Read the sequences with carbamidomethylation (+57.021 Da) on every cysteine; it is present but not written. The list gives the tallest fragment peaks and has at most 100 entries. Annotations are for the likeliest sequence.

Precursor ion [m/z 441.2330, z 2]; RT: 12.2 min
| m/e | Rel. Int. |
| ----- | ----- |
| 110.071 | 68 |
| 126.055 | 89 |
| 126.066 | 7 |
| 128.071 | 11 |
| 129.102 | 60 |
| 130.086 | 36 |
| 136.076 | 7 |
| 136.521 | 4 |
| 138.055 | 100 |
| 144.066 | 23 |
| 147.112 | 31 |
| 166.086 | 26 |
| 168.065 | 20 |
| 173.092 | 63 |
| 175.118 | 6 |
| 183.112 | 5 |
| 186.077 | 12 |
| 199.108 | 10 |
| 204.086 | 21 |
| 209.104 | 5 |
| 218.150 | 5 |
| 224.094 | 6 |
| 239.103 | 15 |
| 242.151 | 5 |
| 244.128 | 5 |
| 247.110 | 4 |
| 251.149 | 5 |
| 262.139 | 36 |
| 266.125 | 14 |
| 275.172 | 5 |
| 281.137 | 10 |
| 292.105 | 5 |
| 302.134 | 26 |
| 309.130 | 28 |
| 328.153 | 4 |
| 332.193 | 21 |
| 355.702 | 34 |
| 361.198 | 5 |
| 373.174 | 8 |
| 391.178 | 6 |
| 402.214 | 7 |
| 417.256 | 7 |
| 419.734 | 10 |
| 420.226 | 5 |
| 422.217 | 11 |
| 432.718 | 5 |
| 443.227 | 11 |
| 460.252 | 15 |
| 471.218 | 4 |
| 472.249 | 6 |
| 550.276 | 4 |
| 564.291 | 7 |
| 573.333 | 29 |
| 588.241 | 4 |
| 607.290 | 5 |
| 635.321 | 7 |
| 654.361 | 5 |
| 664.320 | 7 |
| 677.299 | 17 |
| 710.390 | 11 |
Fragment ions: y1 at 147.112, y3 at 275.172, y5 at 460.252, y6 at 573.333, y7 at 710.390, y7^2+ at 355.702, b3 at 309.130, b4 at 422.217, b6 at 607.290, y1-H2O at 129.102, y1-NH3 at 130.086, y5-NH3 at 443.227, b3-NH3 at 292.105, a3 at 281.137, prec-NH3^2+ at 432.718, imm H at 110.071
Match: NGHIGQAGK [low, 55%]; alternatively NHGIGQAGK [very low, 20%]
The peaks leave doubt about the order of one residue pair.

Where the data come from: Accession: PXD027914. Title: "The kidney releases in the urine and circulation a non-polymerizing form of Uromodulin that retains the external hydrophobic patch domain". The material is from Homo sapiens. Sample details: material: urine; method: Orbitrap Exploris 480, FAIMS 3 compensation voltages, 180 min gradient. Cleavage enzyme: trypsin. Which fragmentation method? HCD.